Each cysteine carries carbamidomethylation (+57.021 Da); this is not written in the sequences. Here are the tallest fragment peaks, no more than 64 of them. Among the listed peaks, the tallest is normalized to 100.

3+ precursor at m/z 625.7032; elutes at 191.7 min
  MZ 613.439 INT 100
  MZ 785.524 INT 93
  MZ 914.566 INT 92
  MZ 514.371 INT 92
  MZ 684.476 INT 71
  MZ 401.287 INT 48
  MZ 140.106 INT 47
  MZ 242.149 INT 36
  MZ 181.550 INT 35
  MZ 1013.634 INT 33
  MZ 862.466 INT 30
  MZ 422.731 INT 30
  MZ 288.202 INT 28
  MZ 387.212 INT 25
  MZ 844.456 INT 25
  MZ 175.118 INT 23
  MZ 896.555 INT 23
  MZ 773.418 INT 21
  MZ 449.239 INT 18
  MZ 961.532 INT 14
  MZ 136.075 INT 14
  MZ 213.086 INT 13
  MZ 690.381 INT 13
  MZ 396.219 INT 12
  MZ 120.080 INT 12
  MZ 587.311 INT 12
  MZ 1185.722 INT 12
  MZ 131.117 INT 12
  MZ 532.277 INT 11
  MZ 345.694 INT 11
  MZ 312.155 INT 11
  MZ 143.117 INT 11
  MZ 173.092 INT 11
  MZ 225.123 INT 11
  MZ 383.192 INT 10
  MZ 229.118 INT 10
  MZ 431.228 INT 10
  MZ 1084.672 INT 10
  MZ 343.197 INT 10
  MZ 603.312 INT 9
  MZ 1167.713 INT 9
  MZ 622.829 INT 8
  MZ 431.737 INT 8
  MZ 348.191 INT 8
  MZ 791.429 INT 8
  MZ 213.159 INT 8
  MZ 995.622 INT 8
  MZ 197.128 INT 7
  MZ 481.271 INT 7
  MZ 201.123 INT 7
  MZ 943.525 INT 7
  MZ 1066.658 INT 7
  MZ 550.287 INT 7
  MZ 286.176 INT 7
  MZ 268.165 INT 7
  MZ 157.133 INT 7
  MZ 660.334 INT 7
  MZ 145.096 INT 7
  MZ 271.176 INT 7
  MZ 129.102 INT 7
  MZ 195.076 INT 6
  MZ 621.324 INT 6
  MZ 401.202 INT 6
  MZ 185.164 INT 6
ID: LQTYK(+56.03)TAVETAVLLLR
P(correct): 90%
Mods: propionylation on K5
Elemental formula: C86H147N21O25
Precursor mass error: +0.0 ppm
Explained intensity: 83%
Bond coverage: 13 of 15
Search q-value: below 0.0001
Protein match: T-complex protein 1 subunit gamma (CCT3, P49368)
Taxon: Homo sapiens
Measured neutral mass: 1874.088 Da
What each peak is: 136.075 is imm(Y); 145.096 is internal TA-28; 173.092 is internal TA; 175.118 is y1; 185.164 is internal VL-28; 201.123 is internal VE-28; 213.159 is internal VL; 225.123 is b2-17; 229.118 is internal VE; 242.149 is b2; 268.165 is internal K(+56.03)T-18; 271.176 is y2-17; 286.176 is internal K(+56.03)T; 288.202 is y2; 343.197 is b3; 345.694 is b5^2+; 348.191 is internal YK(+56.03); 387.212 is b6-18^2+; 396.219 is b6^2+; 401.202 is internal TAVE; 401.287 is y3; 422.731 is b7-18^2+; 431.228 is internal TYK(+56.03)-18; 431.737 is b7^2+; 449.239 is internal TYK(+56.03); 481.271 is b8^2+; 514.371 is y4; 550.287 is internal TYK(+56.03)T; 587.311 is b10-18^2+; 613.439 is y5; 622.829 is b11-18^2+; 684.476 is y6; 690.381 is b5; 773.418 is b6-18; 785.524 is y7; 791.429 is b6; 844.456 is b7-18; 862.466 is b7; 896.555 is y8-18; 914.566 is y8; 943.525 is b8-18; 961.532 is b8; 995.622 is y9-18; 1013.634 is y9; 1066.658 is y10-18; 1084.672 is y10; 1167.713 is y11-18; 1185.722 is y11

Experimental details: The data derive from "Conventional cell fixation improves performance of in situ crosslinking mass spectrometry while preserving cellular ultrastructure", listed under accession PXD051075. The study's record names Escherichia coli and Homo sapiens. Experimental condition: strain: A549; material: cells; treatment: no fixation; dose: 1 mM labeling reagent; time: 30 min labeling; medium: Ham's F-12K with 10% FBS. Protease: trypsin. The mass spectrometer used was Orbitrap Eclipse, with HCD as the fragmentation method.